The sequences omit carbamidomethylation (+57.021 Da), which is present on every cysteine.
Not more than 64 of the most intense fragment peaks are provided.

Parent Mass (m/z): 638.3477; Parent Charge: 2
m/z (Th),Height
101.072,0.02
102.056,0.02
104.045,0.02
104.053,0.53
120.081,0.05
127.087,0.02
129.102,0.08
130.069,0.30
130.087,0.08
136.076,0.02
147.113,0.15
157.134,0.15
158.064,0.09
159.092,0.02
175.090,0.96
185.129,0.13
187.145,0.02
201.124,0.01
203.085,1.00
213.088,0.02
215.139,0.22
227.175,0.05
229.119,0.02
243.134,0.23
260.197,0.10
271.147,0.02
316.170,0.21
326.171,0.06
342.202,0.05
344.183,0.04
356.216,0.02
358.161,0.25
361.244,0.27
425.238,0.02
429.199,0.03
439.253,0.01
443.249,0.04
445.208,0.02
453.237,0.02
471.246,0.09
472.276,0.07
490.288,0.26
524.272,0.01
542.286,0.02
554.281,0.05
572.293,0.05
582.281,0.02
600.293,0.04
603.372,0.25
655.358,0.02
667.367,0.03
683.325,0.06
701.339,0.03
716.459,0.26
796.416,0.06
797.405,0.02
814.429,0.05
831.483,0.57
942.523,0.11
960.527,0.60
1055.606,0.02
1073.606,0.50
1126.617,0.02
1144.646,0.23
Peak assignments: 147.113 -> y1 +K; 260.197 -> y2 +L; 361.244 -> y3 +T; 490.288 -> y4 +E; 603.372 -> y5 +L; 716.459 -> y6 +L; 831.483 -> y7 +D; 960.527 -> y8 +E; 1073.606 -> y9 +L; 1144.646 -> y10 +A; 203.085 -> b2 +MA; 316.170 -> b3 +L; 445.208 -> b4 +E; 129.102 -> y1-H2O; 130.087 -> y1-NH3; 472.276 -> y4-H2O; 942.523 -> y8-H2O; 1055.606 -> y9-H2O; 175.090 -> a2; 157.134 -> internal AL-CO; 185.129 -> internal AL; 187.145 -> internal TL-CO; 201.124 -> internal DL-CO; 215.139 -> internal TL; 227.175 -> internal LL; 229.119 -> internal DL; 243.134 -> internal LE; 326.171 -> internal LET-H2O; 342.202 -> internal DLL; 344.183 -> internal LET; 356.216 -> internal LLE; 358.161 -> internal LED; 429.199 -> internal ALED; 471.246 -> internal LEDL; 102.056 -> imm E; 104.053 -> imm M
Top candidate: MALEDLLETLK [99%]
Chemical formula: C56H98N12O19S | Calculated monoisotopic mass: 1274.6792 Da | Error: +1.3 ppm | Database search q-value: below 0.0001 | Precursor neutral mass: 1274.681 Da | Residues whose order the peaks leave open: none

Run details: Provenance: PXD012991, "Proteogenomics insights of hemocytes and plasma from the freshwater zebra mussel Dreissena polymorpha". Sample from Dreissena polymorpha. Digestion was done with trypsin. The measurements were made on Q Exactive.